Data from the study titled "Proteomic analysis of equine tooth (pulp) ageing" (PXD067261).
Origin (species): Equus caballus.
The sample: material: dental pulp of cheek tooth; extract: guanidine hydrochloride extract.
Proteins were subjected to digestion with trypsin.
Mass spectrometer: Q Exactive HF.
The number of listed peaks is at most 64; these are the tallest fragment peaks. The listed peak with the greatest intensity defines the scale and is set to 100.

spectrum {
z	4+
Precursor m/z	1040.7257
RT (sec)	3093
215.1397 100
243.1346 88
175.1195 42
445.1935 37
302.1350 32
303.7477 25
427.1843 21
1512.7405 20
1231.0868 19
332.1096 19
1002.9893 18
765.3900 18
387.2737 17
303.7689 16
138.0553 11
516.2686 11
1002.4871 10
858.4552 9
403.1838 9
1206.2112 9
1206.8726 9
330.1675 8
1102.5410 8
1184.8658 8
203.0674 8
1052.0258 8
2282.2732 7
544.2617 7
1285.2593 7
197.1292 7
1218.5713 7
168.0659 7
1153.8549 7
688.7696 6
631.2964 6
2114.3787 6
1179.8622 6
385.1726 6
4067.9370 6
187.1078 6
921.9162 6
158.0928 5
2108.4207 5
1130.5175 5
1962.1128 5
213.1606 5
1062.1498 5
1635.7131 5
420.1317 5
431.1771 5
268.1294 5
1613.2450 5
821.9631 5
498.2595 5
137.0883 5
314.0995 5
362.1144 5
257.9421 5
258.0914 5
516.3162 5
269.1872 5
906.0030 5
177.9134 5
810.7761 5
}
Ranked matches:
#1 LESDVSAQM[Oxidation]EYC[Carbamidomethyl]RNPC[Carbamidomethyl]TVSC[Carbamidomethyl]NIPVVSGREC[Carbamidomethyl]EEVIR 0.90
Elemental formula: C168H275N51O62S5
Theoretical neutral mass: 4158.8537 Da
Precursor mass error: +4.8 ppm
Matched intensity: 72%
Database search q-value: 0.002
Matched peaks:
175.1195	y1
387.2737	y3
516.3162	y4
765.3900	y13++
1002.4871	y17++
1052.0258	y18++
1102.5410	y19++
1231.0868	y21++
1206.2112	y30+++
243.1346	b2
330.1675	b3
445.1935	b4
544.2617	b5
631.2964	b6
158.0928	y1-NH3
1130.5175	y9-NH3
1512.7405	y13-NH3
427.1843	b4-H2O
1635.7131	b14-CH4SO
215.1397	a2
516.2686	a5
187.1078	int VS
197.1292	int PV
203.0674	int SD
213.1606	int VI
258.0914	int PC[Carbamidomethyl]
302.1350	int SDV
314.0995	int ESD-H2O
332.1096	int ESD
362.1144	int SC[Carbamidomethyl]N
431.1771	int ESDV
1002.9893	y17++ 13C